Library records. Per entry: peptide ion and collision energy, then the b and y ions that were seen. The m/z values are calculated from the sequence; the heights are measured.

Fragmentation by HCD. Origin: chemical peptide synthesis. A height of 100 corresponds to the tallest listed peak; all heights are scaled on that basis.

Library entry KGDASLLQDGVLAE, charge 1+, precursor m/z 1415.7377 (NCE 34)
301.151	12	b3+
332.182	4	y3+
372.188	23	b4+
459.220	22	b5+
572.304	70	b6+
603.298	2	y6+
685.388	100	b7+
731.357	5	y7+
813.446	53	b8+
844.441	3	y8+
928.473	100	b9+
985.495	24	b10+
1084.563	74	b11+
1197.647	46	b12+
1268.684	28	b13+

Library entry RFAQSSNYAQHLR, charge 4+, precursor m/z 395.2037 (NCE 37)
175.119	71	y1+
188.111	2	b3++
213.135	10	y3++
252.140	2	b4++
288.203	44	y2+
304.177	98	b2+
312.682	10	y5++
375.214	100	b3+
394.214	7	y6++
425.262	65	y3+
451.236	2	y7++
503.272	27	b4+
553.320	63	y4+
590.305	7	b5+
624.358	83	y5+
787.421	27	y6+
901.464	6	y7+

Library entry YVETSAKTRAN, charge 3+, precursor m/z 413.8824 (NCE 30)
133.061	5	y1+
263.139	12	b2+
295.174	6	y5++
330.693	7	y6++
360.199	7	y3+
374.209	29	y7++
424.733	64	y8++
461.247	39	y4+
489.254	100	y9++
538.788	75	y10++
589.342	29	y5+
660.379	24	y6+
747.411	31	y7+
848.458	26	y8+
977.501	2	y9+